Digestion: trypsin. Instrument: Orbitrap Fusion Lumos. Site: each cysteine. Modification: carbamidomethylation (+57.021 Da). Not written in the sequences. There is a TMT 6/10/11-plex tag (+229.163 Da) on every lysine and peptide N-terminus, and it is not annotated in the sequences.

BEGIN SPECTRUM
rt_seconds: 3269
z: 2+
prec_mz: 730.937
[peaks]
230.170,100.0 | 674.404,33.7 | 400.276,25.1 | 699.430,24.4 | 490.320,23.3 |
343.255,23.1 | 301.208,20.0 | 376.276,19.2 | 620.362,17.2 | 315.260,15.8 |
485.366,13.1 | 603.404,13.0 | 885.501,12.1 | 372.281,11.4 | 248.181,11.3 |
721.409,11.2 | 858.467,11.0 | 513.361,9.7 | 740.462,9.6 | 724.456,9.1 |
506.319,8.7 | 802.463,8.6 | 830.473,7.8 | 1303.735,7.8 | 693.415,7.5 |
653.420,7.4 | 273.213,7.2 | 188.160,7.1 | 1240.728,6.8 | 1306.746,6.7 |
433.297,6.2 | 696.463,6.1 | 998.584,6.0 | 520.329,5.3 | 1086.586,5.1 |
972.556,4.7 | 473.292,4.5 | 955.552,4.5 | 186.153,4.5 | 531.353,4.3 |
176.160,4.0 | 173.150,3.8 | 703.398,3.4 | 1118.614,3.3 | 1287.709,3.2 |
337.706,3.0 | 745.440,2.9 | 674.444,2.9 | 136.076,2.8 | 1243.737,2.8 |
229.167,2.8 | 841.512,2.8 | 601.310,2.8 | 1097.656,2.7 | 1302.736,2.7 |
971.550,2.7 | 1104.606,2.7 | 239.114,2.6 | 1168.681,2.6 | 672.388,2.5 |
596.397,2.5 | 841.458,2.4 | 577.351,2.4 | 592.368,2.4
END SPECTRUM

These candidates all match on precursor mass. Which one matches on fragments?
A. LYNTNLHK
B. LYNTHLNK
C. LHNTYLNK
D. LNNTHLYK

The answer is B, LYNTHLNK. Matched b and y fragment ions: 9 for A, 13 for B, 7 for C and 4 for D.

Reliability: firm
Peak labels:
| m/z | ion |
|---|---|
| 376.276 | y1 |
| 490.320 | y2 |
| 603.404 | y3 |
| 740.462 | y4 |
| 841.512 | y5 |
| 955.552 | y6 |
| 1118.614 | y7 |
| 343.255 | b1 |
| 506.319 | b2 |
| 620.362 | b3 |
| 721.409 | b4 |
| 858.467 | b5 |
| 971.550 | b6 |
| 473.292 | y2-NH3 |
| 703.398 | b4-H2O |
| 315.260 | a1 |
| 592.368 | a3 |
| 693.415 | a4 |
| 830.473 | a5 |
| 136.076 | imm Y |
| 230.170 | tag ion |
Apparently also in the isolation window: AVIM[+15.9949]GAPGSGK, 2+, precursor 731.43. Ions: b2 400.276, y2 433.297, b3 513.361, y3 520.329, y4 577.351, y5 674.404, y6 745.440, y7 802.463, b10 1086.586